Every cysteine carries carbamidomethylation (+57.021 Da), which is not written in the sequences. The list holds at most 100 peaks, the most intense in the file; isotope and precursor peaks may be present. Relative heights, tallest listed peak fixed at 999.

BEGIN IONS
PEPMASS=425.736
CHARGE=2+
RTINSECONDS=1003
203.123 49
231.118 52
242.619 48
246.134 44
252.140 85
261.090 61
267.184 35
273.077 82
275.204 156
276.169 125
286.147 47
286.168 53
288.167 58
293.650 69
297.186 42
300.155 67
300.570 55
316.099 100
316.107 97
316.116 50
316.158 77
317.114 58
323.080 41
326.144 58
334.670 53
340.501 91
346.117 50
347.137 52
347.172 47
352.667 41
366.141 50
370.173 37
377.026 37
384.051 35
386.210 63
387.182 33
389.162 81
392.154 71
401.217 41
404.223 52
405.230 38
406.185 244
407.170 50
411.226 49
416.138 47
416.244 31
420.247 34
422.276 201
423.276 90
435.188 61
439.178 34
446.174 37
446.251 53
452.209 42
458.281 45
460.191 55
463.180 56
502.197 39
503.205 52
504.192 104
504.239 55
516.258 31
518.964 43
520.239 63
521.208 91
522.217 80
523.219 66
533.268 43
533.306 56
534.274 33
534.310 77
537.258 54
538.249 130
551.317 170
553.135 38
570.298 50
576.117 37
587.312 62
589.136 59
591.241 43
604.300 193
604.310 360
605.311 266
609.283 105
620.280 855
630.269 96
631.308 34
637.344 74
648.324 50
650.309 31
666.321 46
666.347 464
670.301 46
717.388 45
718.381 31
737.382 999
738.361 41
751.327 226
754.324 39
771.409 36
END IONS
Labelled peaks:
737.382 → y6
666.347 → y5
422.276 → y3
551.317 → y4
275.204 → y2
423.276 → y3+i
300.155 → b3
520.239 → internal DEFK
463.180 → internal ADEF
533.306 → y4-H2O
316.116 → internal ADE
First choice: LADEFKK
Assignment confidence: 0.98
Also possible: nothing close
Chemical formula: C39H63N9O12 | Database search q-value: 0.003 | Measured neutral mass: 849.457 Da | Termini: one end was not made by the enzyme

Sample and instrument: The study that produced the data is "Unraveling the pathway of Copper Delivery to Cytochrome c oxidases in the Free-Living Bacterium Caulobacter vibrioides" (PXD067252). The sample was sourced from Caulobacter vibrioides NA1000. Sample details: strain: NA1000; material: whole cells. The digest was prepared with trypsin. Measurements were performed with timsTOF Pro as the instrument.